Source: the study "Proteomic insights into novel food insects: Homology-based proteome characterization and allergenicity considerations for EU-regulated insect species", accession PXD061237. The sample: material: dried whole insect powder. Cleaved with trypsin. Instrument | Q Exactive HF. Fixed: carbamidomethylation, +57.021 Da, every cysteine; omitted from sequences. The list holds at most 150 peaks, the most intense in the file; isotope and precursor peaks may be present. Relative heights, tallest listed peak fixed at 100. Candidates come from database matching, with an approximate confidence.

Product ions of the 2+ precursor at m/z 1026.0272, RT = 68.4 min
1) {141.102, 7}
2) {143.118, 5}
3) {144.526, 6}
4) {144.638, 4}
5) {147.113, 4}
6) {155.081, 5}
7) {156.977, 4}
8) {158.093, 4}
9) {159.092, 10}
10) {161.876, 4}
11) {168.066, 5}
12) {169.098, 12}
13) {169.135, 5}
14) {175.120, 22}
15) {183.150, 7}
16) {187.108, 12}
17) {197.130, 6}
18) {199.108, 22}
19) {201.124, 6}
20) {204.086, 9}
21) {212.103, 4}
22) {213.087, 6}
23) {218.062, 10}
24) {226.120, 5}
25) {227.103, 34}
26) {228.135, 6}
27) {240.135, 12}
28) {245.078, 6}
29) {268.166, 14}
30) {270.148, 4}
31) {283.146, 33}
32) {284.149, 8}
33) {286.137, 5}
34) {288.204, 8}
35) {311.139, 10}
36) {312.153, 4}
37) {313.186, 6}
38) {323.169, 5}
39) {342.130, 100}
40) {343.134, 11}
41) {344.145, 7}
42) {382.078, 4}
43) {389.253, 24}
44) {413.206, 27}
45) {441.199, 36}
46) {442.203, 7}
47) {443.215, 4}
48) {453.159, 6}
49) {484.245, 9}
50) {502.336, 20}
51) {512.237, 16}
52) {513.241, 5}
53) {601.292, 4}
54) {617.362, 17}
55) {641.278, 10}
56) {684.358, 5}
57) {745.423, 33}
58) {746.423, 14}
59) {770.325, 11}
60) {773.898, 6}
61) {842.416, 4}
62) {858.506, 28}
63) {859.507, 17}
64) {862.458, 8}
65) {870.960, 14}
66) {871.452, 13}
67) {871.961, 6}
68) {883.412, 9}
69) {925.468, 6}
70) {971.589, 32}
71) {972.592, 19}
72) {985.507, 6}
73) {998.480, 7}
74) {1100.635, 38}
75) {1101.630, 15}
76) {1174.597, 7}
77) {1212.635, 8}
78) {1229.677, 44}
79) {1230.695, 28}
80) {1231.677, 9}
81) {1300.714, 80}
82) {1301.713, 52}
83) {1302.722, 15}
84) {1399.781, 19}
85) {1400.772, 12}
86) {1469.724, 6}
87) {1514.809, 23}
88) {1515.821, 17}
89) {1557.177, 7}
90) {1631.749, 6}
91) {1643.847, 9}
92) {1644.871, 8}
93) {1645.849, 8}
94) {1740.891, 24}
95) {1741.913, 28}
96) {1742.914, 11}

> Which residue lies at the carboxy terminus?
R, that is, arginine.

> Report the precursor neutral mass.
2050.040 Da, obtained as 2 × (m/z − 1.00728).

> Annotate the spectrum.
175.120: y1+
288.204: y2+
389.253: y3+
502.336: y4+
617.362: y5+
745.423: y6+
858.506: y7+
971.589: y8+
1100.635: y9+
1229.677: y10+
1300.714: y11+
1399.781: y12+
1514.809: y13+
1643.847: y14+
1740.891: y15+
870.960: y15++
311.139: b2+
158.093: y1-NH3+
283.146: a2+
199.108: PE-CO internal
227.103: PE internal
245.078: ED internal
342.130: PED internal
344.145: EDV internal
441.199: PEDV internal
443.215: AEEL internal
512.237: PEDVA internal
641.278: PEDVAE internal
284.149: a2+ iso1
343.134: PED internal iso1
442.203: PEDV internal iso1
513.241: PEDVA internal iso1
746.423: y6+ iso1
859.507: y7+ iso1
972.592: y8+ iso1
1101.630: y9+ iso1
1301.713: y11+ iso1
1302.722: y11+ iso2
1400.772: y12+ iso1
1515.821: y13+ iso1

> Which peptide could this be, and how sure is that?
FYPEDVAEELIQDITLR (prob. 0.99)

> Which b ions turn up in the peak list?
b2.

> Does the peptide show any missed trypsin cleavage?
None were missed.

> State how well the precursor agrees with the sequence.
The calculated m/z is 1026.0202, so the error is +6.8 ppm.